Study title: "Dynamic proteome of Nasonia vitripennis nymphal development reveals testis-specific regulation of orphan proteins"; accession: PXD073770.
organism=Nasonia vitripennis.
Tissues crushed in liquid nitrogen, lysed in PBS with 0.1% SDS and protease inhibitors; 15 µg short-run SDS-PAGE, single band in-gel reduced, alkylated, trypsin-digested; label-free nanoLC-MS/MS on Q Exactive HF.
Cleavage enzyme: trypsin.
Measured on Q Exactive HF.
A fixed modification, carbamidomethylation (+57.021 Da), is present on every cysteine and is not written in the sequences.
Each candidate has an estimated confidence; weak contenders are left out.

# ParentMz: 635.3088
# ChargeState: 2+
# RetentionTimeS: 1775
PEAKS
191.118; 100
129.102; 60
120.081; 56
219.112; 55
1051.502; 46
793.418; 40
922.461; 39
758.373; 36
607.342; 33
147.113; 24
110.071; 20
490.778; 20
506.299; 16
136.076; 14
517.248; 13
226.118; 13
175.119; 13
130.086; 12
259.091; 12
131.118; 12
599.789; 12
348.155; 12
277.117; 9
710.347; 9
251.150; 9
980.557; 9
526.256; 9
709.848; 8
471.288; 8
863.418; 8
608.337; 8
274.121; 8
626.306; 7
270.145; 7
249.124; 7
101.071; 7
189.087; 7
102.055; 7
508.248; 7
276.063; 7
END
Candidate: AFEEWTSSGKK 0.99
Mods: none; Chemical formula: C57H84N14O19; Bonds covered: 6 of 10; Protein: Enolase-phosphatase E1 (A0A7M7Q3N3); Position in protein: 138-148; Order not shown by the fragments: T6-K10
Ions assigned: 147.11 y1 +K, 607.34 y6, 793.42 y7 +W, 922.46 y8 +E, 1051.50 y9 +E, 526.26 y9^2+, 599.79 y10^2+ +F, 219.11 b2 +AF, 348.16 b3 +E, 129.10 y1-18, 130.09 y1-17, 517.25 y9-18^2+, 191.12 a2, 626.31 precursor-18^2+, 189.09 int TS, 249.12 int FE-28, 259.09 int EE, 277.12 int FE, 102.06 immonium E, 120.08 immonium F